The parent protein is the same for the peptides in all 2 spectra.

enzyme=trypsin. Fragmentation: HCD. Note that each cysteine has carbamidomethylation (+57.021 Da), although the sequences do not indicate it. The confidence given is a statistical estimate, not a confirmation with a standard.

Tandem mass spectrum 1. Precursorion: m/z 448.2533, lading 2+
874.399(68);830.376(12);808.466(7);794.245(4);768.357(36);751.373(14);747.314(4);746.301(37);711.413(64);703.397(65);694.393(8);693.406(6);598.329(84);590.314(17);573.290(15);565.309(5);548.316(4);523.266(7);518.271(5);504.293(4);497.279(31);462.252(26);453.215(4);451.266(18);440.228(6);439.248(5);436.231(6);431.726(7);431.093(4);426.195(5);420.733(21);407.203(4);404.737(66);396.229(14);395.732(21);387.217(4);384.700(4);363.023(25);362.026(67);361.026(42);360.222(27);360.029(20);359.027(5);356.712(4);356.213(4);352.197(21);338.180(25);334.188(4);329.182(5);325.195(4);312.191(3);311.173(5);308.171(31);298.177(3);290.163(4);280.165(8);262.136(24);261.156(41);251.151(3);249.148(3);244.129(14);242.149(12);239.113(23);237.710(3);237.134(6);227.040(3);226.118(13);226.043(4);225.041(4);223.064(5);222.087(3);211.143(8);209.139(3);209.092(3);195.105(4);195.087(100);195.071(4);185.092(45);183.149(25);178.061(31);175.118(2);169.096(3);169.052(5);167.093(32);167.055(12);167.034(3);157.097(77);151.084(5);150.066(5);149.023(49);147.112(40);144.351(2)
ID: SPLTHVNK (0.99)
Fragment assignments:
mz,ion
598.329,y5
157.097,a2
404.737,y7++
711.413,y6
185.092,b2
261.156,y2
147.112,y1
497.279,y4
360.222,y3
338.180,internal THV
352.197,internal LTH
395.732,y7-H2O++
451.266,internal LTHV
396.229,y7-NH3++
244.129,y2-NH3
694.393,y6-NH3
280.165,b3-H2O
808.466,y7
693.406,y6-H2O
518.271,b5-H2O
439.248,precursor-H2O++
334.188,internal LTH-H2O
548.316,internal PLTHV
356.213,y6++
298.177,b3
312.191,internal PLT
249.148,y4++
Further peaks fit a co-eluting peptide: GHIQSLDK [z=2] - b2 195.087, b3 308.171, b4 436.231, y4 462.252, y5 590.314, y6 703.397, b7 751.373

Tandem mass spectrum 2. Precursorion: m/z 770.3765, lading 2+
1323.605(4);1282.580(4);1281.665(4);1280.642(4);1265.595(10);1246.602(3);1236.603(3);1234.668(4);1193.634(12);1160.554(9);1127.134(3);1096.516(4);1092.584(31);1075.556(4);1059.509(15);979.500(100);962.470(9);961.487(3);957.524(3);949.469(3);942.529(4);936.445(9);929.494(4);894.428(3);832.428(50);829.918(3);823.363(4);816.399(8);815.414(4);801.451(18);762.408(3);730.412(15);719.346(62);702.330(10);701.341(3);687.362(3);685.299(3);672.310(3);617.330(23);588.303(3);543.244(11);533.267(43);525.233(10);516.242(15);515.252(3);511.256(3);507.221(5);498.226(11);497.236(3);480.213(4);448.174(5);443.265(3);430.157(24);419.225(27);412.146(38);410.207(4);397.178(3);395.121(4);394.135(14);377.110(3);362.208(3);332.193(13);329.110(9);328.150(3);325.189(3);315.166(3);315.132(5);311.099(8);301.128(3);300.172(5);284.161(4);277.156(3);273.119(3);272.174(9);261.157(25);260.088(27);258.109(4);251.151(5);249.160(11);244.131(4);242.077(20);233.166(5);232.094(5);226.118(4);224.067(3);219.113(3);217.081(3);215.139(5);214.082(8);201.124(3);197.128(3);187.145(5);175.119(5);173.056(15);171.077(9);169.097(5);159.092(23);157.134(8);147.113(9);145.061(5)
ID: DGSSTIFLWNSANK (0.99)
Fragment assignments:
mz,ion
979.500,y8
719.346,y6
832.428,y7
533.267,y5
1092.584,y9
260.088,b3
419.225,y4
261.157,y2
430.157,b5-H2O
159.092,Imm-W
242.077,b3-H2O
516.242,y5-NH3
173.056,b2
332.193,y3
1193.634,y10
543.244,b6-H2O
962.470,y8-NH3
272.174,internal LW-CO
147.113,y1
329.110,b4-H2O
145.061,a2
300.172,internal LW
187.145,internal TI-CO
232.094,a3
215.139,internal TI
1075.556,y9-NH3
244.131,y2-NH3
815.414,y7-NH3
301.128,internal WN
961.487,y8-H2O
273.119,internal NSA
701.341,y6-H2O
515.252,y5-H2O
197.128,internal TI-H2O
315.166,y3-NH3
362.208,internal TIF

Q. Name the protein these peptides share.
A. Dipeptidyl anminopeptidase (Bd2519, Q6MK90, Bdellovibrio bacteriovorus).

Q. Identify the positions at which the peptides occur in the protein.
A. DGSSTIFLWNSANK (205-218), SPLTHVNK (561-568).

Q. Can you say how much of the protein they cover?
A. 22 of 659 residues (3%).